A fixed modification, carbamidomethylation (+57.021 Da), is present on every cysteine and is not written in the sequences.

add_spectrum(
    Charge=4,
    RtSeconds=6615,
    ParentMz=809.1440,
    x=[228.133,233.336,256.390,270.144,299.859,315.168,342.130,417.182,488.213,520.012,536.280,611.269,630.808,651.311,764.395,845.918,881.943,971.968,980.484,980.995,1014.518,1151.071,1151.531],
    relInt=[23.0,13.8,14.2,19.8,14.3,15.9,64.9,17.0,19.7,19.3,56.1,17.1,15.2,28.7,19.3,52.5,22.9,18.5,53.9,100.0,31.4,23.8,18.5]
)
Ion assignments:
int. PED 342.130
y4 536.280
y17++ 980.484
y14++ 845.918
y8 1014.518
y5 651.311
int. VQ 228.133
int. PTA 270.144
b5-H2O 488.213
y6 764.395
y17-NH3++ 971.968
int. PEDPTA 611.269
b4-H2O 417.182
int. SVQ 315.168
Assignment: EASFASVQIPEDPTAPQQHADHLLN(+0.98)DVFR - 90%
Elemental formula: C142H213N39O48
Error: +1.4 ppm
Cleavages seen: 6 of 28
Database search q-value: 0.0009
Source protein: Pyridoxal-dependent decarboxylase (Rmet_0460, Q1LR80)
Location: 68-96
Organism: Cupriavidus metallidurans
Neutral mass: 3232.547 Da
Order not fixed by the main ion series: E1-D12, P13-A15, P16-D21, H22-L23, D26-R29

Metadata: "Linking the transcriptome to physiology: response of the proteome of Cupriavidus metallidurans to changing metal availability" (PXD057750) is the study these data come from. The sample analysed here came from Cupriavidus metallidurans CH34. The enzyme used for digestion was trypsin. Spectra were acquired by HCD fragmentation; the instrument was Orbitrap Exploris 480.